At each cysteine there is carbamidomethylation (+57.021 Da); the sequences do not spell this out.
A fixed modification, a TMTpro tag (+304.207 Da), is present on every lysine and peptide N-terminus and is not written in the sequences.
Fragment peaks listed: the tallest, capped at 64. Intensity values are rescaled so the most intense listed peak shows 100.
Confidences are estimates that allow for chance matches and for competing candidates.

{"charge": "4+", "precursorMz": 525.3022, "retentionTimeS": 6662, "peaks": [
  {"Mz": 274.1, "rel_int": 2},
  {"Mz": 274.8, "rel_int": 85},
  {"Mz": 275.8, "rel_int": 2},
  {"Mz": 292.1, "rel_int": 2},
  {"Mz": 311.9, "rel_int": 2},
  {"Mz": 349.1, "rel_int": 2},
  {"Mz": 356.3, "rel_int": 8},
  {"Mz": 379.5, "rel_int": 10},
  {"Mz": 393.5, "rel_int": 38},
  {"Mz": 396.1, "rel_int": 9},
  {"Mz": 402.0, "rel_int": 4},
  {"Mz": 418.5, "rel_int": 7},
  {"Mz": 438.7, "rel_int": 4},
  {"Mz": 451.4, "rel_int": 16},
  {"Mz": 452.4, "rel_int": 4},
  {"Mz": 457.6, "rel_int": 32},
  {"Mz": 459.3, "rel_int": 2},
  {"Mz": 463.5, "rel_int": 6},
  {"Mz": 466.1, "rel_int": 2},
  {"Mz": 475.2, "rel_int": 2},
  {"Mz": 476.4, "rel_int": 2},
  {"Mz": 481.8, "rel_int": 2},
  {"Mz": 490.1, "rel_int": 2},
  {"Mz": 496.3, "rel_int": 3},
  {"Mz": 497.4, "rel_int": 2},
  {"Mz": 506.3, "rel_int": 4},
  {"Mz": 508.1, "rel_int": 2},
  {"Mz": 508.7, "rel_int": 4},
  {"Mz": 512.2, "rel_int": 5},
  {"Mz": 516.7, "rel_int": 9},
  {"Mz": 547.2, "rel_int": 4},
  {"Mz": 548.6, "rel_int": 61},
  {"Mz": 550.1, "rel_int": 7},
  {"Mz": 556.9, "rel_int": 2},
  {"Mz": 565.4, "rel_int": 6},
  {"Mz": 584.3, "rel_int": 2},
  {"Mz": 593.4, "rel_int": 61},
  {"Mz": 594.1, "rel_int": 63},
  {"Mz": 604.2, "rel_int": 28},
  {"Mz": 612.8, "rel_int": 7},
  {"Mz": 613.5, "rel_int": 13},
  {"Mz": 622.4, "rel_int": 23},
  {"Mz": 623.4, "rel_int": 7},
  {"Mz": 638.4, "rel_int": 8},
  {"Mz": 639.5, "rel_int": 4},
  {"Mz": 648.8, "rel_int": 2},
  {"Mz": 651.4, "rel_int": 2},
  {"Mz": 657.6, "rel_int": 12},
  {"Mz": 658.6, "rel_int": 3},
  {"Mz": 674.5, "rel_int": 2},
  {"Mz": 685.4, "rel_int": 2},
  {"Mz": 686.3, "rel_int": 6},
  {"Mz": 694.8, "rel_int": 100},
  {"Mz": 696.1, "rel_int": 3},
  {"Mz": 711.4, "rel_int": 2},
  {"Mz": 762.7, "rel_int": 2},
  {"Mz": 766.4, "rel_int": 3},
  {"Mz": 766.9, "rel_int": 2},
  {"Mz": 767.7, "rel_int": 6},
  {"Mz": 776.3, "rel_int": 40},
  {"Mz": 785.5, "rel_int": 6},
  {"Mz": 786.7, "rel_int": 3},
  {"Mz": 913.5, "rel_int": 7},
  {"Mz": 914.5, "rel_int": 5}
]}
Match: LFGYQPTIYYPK
Probability correct: 99%
Elemental formula: C91[13C]14H154N16[15N]4O24
Precursor mass error: +0.0 ppm
Intensity explained: 57%
Bond coverage: 7 of 11
Taxon: Mus musculus
Neutral mass: 2097.180 Da
Residues whose order the peaks leave open: L1-F2, P6-Y9
Identified fragments:
274.8 y2++
356.3 y3++
451.4 y1
452.4 y1 isotope
548.6 y2
565.4 b2
593.4 y7++
622.4 b3
623.4 b3 isotope
657.6 y8++
694.8 b9++
711.4 y3
776.3 b10++
785.5 b4
786.7 b4 isotope
913.5 b5
914.5 b5 isotope

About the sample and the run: Sample species: Mus musculus. Conditions of this sample: material: retina; mixed conditions: nine mouse strains at 4, 12 and 18 months, both sexes, plus pooled carrier channel. Digestion was done with trypsin. For these measurements the instrument was Orbitrap Eclipse and fragmentation was done by CID. Fragment masses are of low resolution, good to about 0.5 m/z.